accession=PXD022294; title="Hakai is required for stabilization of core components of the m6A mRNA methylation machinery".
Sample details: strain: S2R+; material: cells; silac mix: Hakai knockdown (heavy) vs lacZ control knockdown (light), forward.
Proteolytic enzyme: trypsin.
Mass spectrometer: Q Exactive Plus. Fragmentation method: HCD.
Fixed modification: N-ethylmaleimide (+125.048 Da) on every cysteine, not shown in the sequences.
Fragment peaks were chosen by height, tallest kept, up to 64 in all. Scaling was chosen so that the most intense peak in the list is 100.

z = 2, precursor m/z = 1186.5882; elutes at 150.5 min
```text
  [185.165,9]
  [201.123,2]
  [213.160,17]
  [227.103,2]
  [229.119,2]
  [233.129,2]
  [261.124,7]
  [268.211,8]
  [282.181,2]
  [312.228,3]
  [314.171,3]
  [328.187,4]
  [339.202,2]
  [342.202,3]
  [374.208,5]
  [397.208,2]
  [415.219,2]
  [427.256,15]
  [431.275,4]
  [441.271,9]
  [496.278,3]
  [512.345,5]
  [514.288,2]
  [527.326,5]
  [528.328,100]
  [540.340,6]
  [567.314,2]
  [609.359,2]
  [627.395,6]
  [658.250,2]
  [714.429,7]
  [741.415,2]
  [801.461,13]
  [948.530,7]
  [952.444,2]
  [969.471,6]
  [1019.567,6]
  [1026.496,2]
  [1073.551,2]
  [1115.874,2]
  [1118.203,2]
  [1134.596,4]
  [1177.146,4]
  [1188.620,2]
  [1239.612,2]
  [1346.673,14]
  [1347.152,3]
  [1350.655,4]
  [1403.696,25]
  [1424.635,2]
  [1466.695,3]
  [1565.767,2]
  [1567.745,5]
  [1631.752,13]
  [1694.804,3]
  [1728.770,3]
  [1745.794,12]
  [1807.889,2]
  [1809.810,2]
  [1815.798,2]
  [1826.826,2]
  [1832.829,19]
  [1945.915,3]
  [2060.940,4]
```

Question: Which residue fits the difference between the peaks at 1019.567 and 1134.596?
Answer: The spacing of 115.029 matches aspartate (D), whose residue mass is 115.027.

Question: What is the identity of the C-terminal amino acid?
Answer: Lysine, symbol K.

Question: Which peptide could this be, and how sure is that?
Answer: LVVDLSNCGPDDAFSSVPYIK(+8)
Estimated confidence: near certain

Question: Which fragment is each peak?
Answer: 185.165: a2+ | 201.123: int(LS) | 213.160: b2+ | 229.119: int(DL) | 233.129: int(PY-CO) | 261.124: int(PY) | 268.211: y2+ | 312.228: b3+ | 314.171: int(VVD) | 328.187: int(VDL) | 374.208: int(PYI) | 415.219: int(VDLS) | 427.256: b4+ | 431.275: y3+ | 512.345: a5+ | 528.328: y4+ | 540.340: b5+ | 609.359: b6-H2O+ | 627.395: y5+ | 714.429: y6+ | 741.415: b7+ | 801.461: y7+ | 948.530: y8+ | 952.444: b8-NH3+ | 969.471: b8+ | 1019.567: y9+ | 1026.496: b9+ | 1134.596: y10+ | 1346.673: y12+ | 1403.696: y13+ | 1424.635: b13+ | 1631.752: y14+ | 1815.798: y16-NH3+ | 1826.826: b17-H2O+ | 1832.829: y16+ | 1945.915: y17+ | 2060.940: y18+

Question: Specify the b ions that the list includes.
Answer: b2, b3, b4, b5, b7, b8, b9 and b13.